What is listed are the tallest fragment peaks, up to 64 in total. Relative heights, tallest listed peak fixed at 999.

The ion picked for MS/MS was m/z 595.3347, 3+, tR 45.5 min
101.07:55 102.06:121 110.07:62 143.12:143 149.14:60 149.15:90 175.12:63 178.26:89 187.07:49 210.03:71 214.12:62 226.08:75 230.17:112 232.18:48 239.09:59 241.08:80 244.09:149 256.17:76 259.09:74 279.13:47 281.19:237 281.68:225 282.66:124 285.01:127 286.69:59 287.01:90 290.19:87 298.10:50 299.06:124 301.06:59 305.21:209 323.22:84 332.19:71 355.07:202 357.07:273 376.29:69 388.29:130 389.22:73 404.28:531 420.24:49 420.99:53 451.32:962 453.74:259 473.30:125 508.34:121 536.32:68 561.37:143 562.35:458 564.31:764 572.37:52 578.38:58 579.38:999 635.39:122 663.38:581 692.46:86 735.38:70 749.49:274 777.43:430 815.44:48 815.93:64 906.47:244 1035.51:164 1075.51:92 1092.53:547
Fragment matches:
451.32  y1
579.38  y2
290.19  y2²⁺
692.46  y3
749.49  y4
404.28  b1
564.31  b2
663.38  b3
777.43  b4
906.47  b5
1035.51  b6
1092.53  b7
561.37  y2-H2O
562.35  y2-NH3
281.68  y2-NH3²⁺
1075.51  b7-NH3
376.29  a1
536.32  a2
635.39  a3
187.07  internal EG
214.12  internal VN
226.08  internal NE-H2O
241.08  internal EE-H2O
244.09  internal NE
259.09  internal EE
101.07  imm(Q)
102.06  imm(E)
305.21  whole tag
Possible peptides:
#1 [TMTpro]-VC[Carbamidomethyl]VNEEGIQK[TMTpro]: high
Modified residues: a TMTpro tag on the N-terminus, carbamidomethylation on C2 and a TMTpro tag on K10; Formula: C64[13C]14H132N16[15N]4O24S; Mass error: +1.5 ppm; Backbone bonds with an ion: 9 of 9; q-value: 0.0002; Measured neutral mass: 1782.982 Da; Residues whose order the peaks leave open: none

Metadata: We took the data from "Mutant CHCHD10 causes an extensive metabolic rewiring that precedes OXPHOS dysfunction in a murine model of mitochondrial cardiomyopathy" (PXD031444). Biological source: Mus musculus. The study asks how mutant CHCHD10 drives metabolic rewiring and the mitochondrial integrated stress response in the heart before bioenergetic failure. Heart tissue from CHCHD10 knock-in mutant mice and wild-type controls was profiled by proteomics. The sample: material: heart. The sample was digested using trypsin. Acquired on Orbitrap Fusion Lumos with HCD.